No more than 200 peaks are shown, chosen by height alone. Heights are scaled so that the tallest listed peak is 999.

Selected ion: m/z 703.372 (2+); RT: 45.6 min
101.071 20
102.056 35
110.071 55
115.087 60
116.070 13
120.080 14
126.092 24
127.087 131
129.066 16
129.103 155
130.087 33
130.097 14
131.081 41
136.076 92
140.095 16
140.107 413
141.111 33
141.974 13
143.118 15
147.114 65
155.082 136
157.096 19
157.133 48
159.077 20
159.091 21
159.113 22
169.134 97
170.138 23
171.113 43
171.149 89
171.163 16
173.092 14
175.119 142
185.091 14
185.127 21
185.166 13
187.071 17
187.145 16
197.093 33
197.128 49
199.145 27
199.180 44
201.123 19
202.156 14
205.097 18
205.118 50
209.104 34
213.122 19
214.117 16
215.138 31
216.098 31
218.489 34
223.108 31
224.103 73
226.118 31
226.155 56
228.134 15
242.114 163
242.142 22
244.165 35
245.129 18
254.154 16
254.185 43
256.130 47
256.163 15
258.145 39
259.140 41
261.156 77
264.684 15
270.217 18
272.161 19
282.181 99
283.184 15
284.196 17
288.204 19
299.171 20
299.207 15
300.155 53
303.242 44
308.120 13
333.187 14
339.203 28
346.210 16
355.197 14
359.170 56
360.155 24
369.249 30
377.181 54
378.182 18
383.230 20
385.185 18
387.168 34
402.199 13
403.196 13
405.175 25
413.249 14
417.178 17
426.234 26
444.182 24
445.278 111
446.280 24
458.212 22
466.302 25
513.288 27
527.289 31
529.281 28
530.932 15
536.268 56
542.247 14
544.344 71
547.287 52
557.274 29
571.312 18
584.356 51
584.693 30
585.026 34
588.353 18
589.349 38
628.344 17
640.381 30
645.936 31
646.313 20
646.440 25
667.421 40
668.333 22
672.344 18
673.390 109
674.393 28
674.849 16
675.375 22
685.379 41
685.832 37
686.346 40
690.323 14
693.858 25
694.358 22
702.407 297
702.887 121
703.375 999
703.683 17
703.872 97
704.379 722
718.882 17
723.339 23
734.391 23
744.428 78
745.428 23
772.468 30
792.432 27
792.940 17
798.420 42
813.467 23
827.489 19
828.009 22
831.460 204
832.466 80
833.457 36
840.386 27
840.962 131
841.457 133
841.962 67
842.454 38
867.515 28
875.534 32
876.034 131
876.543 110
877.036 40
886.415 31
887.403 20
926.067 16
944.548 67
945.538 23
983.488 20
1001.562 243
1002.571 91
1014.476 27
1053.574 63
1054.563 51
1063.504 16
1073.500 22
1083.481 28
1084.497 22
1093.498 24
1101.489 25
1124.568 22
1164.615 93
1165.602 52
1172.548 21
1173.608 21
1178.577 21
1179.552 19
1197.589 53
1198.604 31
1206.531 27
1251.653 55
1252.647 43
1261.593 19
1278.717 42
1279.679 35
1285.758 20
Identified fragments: {"147.114": "y1", "261.156": "y2", "445.278": "y3", "544.344": "y4", "673.390": "y5", "744.428": "y6", "831.460": "y7", "944.548": "y8", "1001.562": "y9", "1164.615": "y10", "1251.653": "y11", "674.849": "y12(2+)", "155.082": "b2", "242.114": "b3", "405.175": "b4", "129.103": "y1-18", "130.087": "y1-17", "224.103": "b3-18", "387.168": "b4-18", "444.182": "b5-18", "557.274": "b6-18", "127.087": "a2", "214.117": "a3", "377.181": "a4", "703.375": "prec(2+)", "258.145": "int. GLS", "272.161": "int. LSA", "300.155": "int. AEV", "102.056": "E immonium", "136.076": "Y immonium", "378.182": "a4 iso1", "446.280": "y3 iso1", "674.393": "y5 iso1", "703.872": "prec(2+) iso1", "745.428": "y6 iso1", "832.466": "y7 iso1", "1002.571": "y9 iso1", "1252.647": "y11 iso1"}
Peptide candidates:
#1 GPSYGLSAEVK[+56.0262]NK: 90%
Modified residues: propionylation on K11 | Share of listed intensity explained: 36% | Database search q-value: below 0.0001 | Protein match: Calponin-3 (CNN3, Q15417) | Location: 7-19 | Taxon: Homo sapiens | Measured neutral mass: 1404.729 Da | Order not shown by the fragments: none

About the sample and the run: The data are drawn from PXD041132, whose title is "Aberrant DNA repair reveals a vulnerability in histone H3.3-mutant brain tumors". Organism of origin: Homo sapiens. Sample conditions: strain: U2OS; material: cells (histone gel bands from total extract). The digestion used trypsin. Instrument = Q Exactive HF; fragmentation = HCD.